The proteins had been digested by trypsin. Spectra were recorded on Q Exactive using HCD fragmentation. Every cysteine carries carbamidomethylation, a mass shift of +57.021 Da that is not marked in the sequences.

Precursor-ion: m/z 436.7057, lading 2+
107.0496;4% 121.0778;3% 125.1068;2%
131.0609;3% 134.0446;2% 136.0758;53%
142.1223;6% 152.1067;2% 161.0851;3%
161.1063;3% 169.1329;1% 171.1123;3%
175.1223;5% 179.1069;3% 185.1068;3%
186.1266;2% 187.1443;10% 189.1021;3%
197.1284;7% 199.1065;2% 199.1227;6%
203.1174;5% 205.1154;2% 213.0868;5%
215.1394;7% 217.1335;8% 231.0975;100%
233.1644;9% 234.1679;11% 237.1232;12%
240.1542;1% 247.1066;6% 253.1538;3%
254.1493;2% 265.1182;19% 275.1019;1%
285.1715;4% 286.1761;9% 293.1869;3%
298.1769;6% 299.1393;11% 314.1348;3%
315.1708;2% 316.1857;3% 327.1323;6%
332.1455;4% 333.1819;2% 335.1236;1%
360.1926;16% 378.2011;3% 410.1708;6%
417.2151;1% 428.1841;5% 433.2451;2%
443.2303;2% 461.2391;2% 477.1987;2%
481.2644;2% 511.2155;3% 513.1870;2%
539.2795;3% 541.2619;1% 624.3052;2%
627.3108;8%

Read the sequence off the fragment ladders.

Given a precursor m/z of 436.7057 and a charge of 2+, the neutral mass equals 871.397 Da.

The y ladder begins at 19.018 (water plus a proton) and is read from the C-terminus:
y1 134.0446: +115.0268 = D
y2 231.0975: +97.0529 = P
y3 332.1455: +101.0480 = T
Subtracting the last y ion from MH+: 540.26 = an unassigned stretch

b ions, from the N-terminus, starting at a proton (1.007):
b2 215.1394: +214.1321 = a gap consistent with L/I + T
b3 378.2011: +163.0617 = Y
b4 541.2619: +163.0608 = Y
Gap between the last b ion and the whole peptide (MH+, less water): 313.13 = an unassigned stretch

Combined: [gap 214.1321]YYTPD. These steps give only the mass of each gap.

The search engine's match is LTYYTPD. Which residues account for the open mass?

The gap of 214.1321 is LT, calculated 214.132.
Calculated mass 871.396 Da; observed 871.397 Da.

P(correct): 95%
Peak identities:
134.0446,y(1)+
231.0975,y(2)+
332.1455,y(3)+
215.1394,b(2)+
378.2011,b(3)+
541.2619,b(4)+
213.0868,y(2)-H2O+
314.1348,y(3)-H2O+
477.1987,y(4)-H2O+
197.1284,b(2)-H2O+
360.1926,b(3)-H2O+
624.3052,b(5)-H2O+
187.1443,a(2)+
171.1123,internal TP-CO
199.1065,internal TP
237.1232,internal TY-CO
247.1066,internal TY-H2O
265.1182,internal TY
299.1393,internal YY-CO
327.1323,internal YY
410.1708,internal TYY-H2O
428.1841,internal TYY
136.0758,imm. Y